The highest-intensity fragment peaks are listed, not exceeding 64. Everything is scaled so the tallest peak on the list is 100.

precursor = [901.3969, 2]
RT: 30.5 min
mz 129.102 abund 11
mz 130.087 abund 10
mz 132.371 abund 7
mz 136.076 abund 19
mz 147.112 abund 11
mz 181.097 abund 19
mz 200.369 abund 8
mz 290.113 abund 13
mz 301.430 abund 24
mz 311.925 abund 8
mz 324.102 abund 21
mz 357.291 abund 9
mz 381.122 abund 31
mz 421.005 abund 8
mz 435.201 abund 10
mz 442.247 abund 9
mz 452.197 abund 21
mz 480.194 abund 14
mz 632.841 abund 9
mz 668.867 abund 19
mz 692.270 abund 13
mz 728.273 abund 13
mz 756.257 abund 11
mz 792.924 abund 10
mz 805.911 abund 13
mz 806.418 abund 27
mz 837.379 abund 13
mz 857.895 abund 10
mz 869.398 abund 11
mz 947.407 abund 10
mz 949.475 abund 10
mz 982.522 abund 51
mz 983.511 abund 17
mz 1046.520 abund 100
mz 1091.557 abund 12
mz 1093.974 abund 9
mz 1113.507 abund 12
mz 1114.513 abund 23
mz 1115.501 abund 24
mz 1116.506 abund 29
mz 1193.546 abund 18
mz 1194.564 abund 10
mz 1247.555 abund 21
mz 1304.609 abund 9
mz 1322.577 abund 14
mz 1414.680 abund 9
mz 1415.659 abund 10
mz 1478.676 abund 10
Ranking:
#1 YC[+57.0215]GVEM[+15.9949]PPM[+15.9949]LESTQK: firm, 99%
Calculated monoisotopic mass: 1800.7732 Da; Precursor error: +3.3 ppm; Matched intensity: 49%; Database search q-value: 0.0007; Species: Danio rerio; Measured neutral mass: 1800.779 Da; Order taken from the database: Y1-C2, P8-Q14
Ions assigned: y(1)-H2O at 129.102 | y(1)-NH3 at 130.087 | imm. Y at 136.076 | y(1) at 147.112 | b(2) at 324.102 | b(3) at 381.122 | a(4) at 452.197 | b(4) at 480.194 | b(6)-CH4SO at 692.270 | a(6) at 728.273 | b(6) at 756.257 | y(8) at 949.475 | y(9)-CH4SO at 982.522 | y(9) at 1046.520 | y(10) at 1193.546 | y(11)-H2O at 1304.609 | y(11) at 1322.577 | y(13)-CH4SO at 1414.680 | y(13) at 1478.676

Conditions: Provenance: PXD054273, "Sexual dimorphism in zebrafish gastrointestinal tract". Source organism: Danio rerio. Experimental condition: material: gastrointestinal tract. Protein digestion was performed with trypsin. Mass spectrometer Q Exactive HF, fragmentation HCD.